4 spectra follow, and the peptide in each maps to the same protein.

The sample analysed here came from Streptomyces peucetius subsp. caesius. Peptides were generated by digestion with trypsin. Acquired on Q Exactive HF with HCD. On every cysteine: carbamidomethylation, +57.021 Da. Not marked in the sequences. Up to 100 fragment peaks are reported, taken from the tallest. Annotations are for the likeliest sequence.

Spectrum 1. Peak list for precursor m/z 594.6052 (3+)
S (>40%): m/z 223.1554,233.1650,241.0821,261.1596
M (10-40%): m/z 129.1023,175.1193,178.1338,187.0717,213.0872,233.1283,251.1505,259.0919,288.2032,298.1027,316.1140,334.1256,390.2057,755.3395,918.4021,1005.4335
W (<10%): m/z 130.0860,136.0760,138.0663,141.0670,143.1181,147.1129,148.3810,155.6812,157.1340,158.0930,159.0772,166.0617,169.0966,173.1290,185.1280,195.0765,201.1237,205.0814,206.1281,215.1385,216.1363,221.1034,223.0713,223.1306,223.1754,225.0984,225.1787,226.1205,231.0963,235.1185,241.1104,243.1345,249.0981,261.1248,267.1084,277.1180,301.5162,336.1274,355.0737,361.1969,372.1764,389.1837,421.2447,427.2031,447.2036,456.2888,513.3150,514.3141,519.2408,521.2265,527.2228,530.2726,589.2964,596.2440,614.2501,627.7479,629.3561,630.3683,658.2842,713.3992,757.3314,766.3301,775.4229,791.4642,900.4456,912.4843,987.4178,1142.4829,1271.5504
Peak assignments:
| m/z | ion |
|---|---|
| 175.1193 | y1 +R |
| 361.1969 | y2 +W |
| 521.2265 | y3 +C |
| 658.2842 | y4 +H |
| 755.3395 | y5 +P |
| 918.4021 | y6 +Y |
| 1005.4335 | y7 +S |
| 1142.4829 | y8 +H |
| 1271.5504 | y9 +E |
| 766.3301 | y11^2 +PY |
| 251.1505 | b2 +HI |
| 389.1837 | b6^2 |
| 158.0930 | y1-NH3 |
| 987.4178 | y7-H2O |
| 627.7479 | y9-NH3^2 |
| 757.3314 | y11-H2O^2 |
| 223.1554 | a2 |
| 527.2228 | internal PYEH |
| 136.0760 | immonium Y |
Hits:
1) HIPYEHSYPHCWR: secure, 99%

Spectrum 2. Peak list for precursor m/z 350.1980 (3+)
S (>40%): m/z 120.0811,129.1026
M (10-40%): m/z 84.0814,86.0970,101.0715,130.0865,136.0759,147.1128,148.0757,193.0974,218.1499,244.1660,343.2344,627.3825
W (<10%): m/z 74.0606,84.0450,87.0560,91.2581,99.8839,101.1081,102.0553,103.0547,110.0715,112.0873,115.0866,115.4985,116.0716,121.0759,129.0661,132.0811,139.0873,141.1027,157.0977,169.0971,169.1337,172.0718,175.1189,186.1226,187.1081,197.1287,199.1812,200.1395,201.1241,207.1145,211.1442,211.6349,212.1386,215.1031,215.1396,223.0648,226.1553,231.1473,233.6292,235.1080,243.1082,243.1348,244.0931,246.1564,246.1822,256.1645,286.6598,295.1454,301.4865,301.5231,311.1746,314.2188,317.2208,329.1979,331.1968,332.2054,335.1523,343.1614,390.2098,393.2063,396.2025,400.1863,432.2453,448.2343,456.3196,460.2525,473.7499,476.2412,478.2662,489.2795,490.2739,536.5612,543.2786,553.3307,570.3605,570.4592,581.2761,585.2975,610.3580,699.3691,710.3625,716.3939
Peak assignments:
| m/z | ion |
|---|---|
| 147.1128 | y1 +K |
| 74.0606 | y1^2 |
| 218.1499 | y2 +A |
| 317.2208 | y3 +V |
| 432.2453 | y4 +D |
| 716.3939 | y7 +GVQ |
| 390.2098 | b4 |
| 489.2795 | b5 +V |
| 129.1026 | y1-H2O |
| 130.0865 | y1-NH3 |
| 200.1395 | y2-H2O |
| 201.1241 | y2-NH3 |
| 543.2786 | y5-NH3 |
| 699.3691 | y7-NH3 |
| 343.1614 | internal VQD |
| 84.0450 | immonium Q-NH3 |
| 84.0814 | immonium K-NH3 |
| 101.0715 | immonium Q |
| 101.1081 | immonium K |
| 120.0811 | immonium F |
Hits:
1) FGKGVQDVAK: secure, 99%

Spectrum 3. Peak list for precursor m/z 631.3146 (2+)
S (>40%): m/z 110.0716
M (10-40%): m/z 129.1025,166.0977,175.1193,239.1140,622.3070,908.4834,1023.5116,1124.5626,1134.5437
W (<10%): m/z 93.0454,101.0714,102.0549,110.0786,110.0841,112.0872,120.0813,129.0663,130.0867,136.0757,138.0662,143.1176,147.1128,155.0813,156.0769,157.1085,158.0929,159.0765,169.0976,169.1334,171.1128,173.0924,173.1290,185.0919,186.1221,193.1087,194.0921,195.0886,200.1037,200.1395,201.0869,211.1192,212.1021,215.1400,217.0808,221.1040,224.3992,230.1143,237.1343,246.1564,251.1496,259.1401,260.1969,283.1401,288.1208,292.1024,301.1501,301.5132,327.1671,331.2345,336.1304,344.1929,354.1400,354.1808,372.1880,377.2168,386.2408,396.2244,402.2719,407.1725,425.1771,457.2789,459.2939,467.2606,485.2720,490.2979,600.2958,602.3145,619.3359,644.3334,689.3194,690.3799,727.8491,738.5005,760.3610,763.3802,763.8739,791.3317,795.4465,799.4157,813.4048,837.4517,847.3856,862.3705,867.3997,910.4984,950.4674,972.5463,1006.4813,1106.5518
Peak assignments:
| m/z | ion |
|---|---|
| 175.1193 | y1 +R |
| 377.2168 | y3 +TT |
| 490.2979 | y4 +L |
| 619.3359 | y5 +E |
| 690.3799 | y6 +A |
| 837.4517 | y7 +F |
| 908.4834 | y8 +A |
| 1023.5116 | y9 +D |
| 1124.5626 | y10 +T |
| 239.1140 | b2 +HT |
| 354.1400 | b3 +D |
| 425.1771 | b4 +A |
| 157.1085 | y1-H2O |
| 158.0929 | y1-NH3 |
| 259.1401 | y2-NH3 |
| 602.3145 | y5-NH3 |
| 1006.4813 | y9-NH3 |
| 1106.5518 | y10-H2O |
| 221.1040 | b2-H2O |
| 336.1304 | b3-H2O |
| 407.1725 | b4-H2O |
| 867.3997 | b8-H2O |
| 211.1192 | a2 |
| 622.3070 | precursor-H2O^2 |
| 173.0924 | internal AE-CO |
| 201.0869 | internal AE |
| 215.1400 | internal LT |
| 217.0808 | internal TD |
| 288.1208 | internal TDA |
| 102.0549 | immonium E |
| 110.0716 | immonium H |
| 112.0872 | immonium R-NH3 |
| 120.0813 | immonium F |
Hits:
1) HTDAFAELTTR: secure, 99%

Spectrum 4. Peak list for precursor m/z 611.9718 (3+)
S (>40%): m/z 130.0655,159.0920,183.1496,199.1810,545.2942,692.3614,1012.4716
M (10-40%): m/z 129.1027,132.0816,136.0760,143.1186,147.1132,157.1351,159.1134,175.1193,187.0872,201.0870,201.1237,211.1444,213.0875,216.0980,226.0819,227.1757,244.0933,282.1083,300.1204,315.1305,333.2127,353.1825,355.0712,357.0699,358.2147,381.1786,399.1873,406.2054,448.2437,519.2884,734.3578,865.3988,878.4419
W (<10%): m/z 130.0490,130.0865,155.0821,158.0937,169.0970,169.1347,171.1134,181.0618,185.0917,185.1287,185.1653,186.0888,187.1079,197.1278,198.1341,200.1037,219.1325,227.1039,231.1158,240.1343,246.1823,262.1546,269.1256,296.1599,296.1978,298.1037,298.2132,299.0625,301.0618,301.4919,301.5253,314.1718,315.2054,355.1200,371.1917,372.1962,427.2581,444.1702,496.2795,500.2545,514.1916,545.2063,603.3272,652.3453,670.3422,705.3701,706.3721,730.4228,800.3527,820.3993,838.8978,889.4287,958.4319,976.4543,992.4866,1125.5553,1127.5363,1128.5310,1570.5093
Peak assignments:
| m/z | ion |
|---|---|
| 147.1132 | y1 +K |
| 246.1823 | y2 +V |
| 333.2127 | y3 +S |
| 448.2437 | y4 +D |
| 545.2942 | y5 +P |
| 692.3614 | y6 +F |
| 878.4419 | y7 +W |
| 992.4866 | y8 +N |
| 227.1757 | b2 +LL |
| 298.2132 | b3 +A |
| 427.2581 | b4 +E |
| 670.3422 | b6 +NE |
| 129.1027 | y1-H2O |
| 130.0865 | y1-NH3 |
| 315.2054 | y3-H2O |
| 199.1810 | a2 |
| 282.1083 | internal PDS-H2O |
| 296.1599 | internal LAE-H2O |
| 300.1204 | internal PDS |
| 314.1718 | internal LAE |
| 315.1305 | internal AEN |
| 399.1873 | internal PDSV |
| 444.1702 | internal AENE |
| 159.0920 | immonium W |
Hits:
1) LLAENEATNWFPDSVK: secure, 99%

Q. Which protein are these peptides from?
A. Isoleucine--tRNA ligase (ileS, A0ABY6I3Z1).

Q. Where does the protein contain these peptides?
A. HTDAFAELTTR (131-141), HIPYEHSYPHCWR (387-399), LLAENEATNWFPDSVK (423-438), FGKGVQDVAK (885-894).

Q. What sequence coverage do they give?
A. The coverage comes to 50 of 1045 residues, or 5%.